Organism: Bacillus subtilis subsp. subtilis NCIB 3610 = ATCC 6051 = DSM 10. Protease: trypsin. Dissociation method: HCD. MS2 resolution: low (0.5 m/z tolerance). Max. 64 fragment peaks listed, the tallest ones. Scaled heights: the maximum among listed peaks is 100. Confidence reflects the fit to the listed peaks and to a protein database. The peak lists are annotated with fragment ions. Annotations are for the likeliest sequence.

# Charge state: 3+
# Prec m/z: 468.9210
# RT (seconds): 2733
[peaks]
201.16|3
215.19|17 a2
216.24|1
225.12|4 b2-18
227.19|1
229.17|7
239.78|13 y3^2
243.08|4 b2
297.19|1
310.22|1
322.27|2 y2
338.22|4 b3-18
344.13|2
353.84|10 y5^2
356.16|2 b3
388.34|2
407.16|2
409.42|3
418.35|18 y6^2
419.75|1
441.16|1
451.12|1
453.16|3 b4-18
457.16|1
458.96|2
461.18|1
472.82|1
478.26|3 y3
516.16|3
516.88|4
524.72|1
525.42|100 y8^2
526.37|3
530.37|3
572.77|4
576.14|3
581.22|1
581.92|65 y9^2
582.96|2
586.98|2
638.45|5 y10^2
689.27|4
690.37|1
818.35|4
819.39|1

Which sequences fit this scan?
ELLDVELDRFR (0.99)